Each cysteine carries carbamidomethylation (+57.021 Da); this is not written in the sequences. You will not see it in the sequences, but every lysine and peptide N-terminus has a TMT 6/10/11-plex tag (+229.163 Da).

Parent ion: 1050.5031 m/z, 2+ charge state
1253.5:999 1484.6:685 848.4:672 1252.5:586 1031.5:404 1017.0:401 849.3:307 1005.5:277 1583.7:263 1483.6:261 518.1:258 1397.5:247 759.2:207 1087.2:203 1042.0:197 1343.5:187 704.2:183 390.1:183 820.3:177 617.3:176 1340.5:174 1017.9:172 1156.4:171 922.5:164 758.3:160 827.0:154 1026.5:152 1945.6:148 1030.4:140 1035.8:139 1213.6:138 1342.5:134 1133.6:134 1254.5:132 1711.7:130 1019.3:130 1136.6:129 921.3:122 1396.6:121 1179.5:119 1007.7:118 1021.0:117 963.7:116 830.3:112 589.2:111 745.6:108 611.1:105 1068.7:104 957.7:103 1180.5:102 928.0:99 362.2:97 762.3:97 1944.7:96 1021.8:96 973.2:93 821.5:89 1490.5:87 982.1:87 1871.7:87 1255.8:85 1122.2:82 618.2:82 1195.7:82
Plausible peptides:
1. CQVSGSPPHYFYWSR [0.99]
Modified residues: only the fixed ones; Formula: C94[13C]4H135N24[15N]O25S; Calculated monoisotopic mass: 2098.9886 Da; Intensity explained: 35%; Cleavages seen: 9 of 14; Source protein: Basement membrane-specific heparan sulfate proteoglycan core protein (HSPG2, P98160); Residues: 1698-1712; Protein's organism: Homo sapiens; Precursor neutral mass: 2098.992 Da; Residues the ladder does not order: G5-S6, P7-H9, W13-R15
Ions assigned: {"611.1": "y4", "758.3": "y5 +F", "921.3": "y6 +Y", "1252.5": "y9 +PPH", "1396.6": "y11 +GS", "1483.6": "y12 +S", "390.1": "b1 +C", "518.1": "b2 +Q", "617.3": "b3 +V", "704.2": "b4 +S", "848.4": "b6 +GS", "1179.5": "b9 +PPH", "1342.5": "b10 +Y", "827.0": "b12 2+ +FY", "830.3": "b6-H2O", "362.2": "a1", "589.2": "a3", "820.3": "a6", "618.2": "b3 isotope", "849.3": "b6 isotope", "1180.5": "b9 isotope"}

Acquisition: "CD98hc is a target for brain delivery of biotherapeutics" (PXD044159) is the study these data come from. The sample was taken from Homo sapiens. The study engineers an Fc-based transport vehicle binding CD98hc (SLC3A2) to carry antibodies across the blood-brain barrier, and characterises its kinetics and biodistribution in knock-in mice and cynomolgus monkeys. These runs are TMT-multiplexed proteomics of isolated brain vessels (capillaries), likely used to profile membrane transporter targets such as CD98hc at the blood-brain barrier. The runs are two TMT sets, each split into 8 high-pH fractions. The protein sample was treated with trypsin for digestion. Instrument: Orbitrap Fusion (fragmentation by CID). Fragment tolerance: 0.5 m/z.